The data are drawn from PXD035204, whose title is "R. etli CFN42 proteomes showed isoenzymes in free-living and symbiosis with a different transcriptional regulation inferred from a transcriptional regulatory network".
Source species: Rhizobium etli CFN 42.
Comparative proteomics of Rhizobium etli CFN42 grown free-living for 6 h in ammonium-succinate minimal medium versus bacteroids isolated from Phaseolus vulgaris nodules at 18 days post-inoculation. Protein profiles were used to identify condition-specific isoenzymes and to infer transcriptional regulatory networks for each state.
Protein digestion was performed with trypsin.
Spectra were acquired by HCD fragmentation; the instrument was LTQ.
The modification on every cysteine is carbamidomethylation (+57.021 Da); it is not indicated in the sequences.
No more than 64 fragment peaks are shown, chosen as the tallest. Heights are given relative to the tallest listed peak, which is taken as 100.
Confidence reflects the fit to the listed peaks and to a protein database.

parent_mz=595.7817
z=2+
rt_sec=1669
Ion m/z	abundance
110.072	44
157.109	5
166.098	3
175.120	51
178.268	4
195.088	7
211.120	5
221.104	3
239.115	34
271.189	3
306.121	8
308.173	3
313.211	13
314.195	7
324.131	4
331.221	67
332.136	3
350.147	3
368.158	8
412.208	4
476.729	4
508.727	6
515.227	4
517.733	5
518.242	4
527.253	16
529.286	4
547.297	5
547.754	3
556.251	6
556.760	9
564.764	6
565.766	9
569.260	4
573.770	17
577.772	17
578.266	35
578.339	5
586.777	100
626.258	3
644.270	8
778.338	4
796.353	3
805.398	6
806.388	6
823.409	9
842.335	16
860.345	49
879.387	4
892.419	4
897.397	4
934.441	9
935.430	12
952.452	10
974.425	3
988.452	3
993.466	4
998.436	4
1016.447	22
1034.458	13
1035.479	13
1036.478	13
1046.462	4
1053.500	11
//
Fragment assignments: 175.120 (y1), 331.221 (y2), 547.297 (y4), 823.409 (y6), 412.208 (y6 2+), 952.452 (y7), 476.729 (y7 2+), 1053.500 (y8), 527.253 (y8 2+), 239.115 (b2), 368.158 (b3), 515.227 (b4), 644.270 (b5), 860.345 (b7), 1016.447 (b8), 508.727 (b8 2+), 157.109 (y1-H2O), 313.211 (y2-H2O), 314.195 (y2-NH3), 529.286 (y4-H2O), 805.398 (y6-H2O), 806.388 (y6-NH3), 934.441 (y7-H2O), 935.430 (y7-NH3), 1036.478 (y8-NH3), 221.104 (b2-H2O), 350.147 (b3-H2O), 626.258 (b5-H2O), 842.335 (b7-H2O), 998.436 (b8-H2O), 211.120 (a2), 988.452 (a8), 586.777 (precursor-H2O 2+), 110.072 (Imm-H)
Assignment: HTEFETDRR (99%)
Formula: C49H75N17O18
Calculated monoisotopic mass: 1189.5476 Da
Source protein: Beta-1,2-glucan production associated transmembrane protein (ndvB, Q2K345)
Location: 1730-1738
Species: Rhizobium etli
Measured neutral mass: 1189.549 Da
Order taken from the database: T6-D7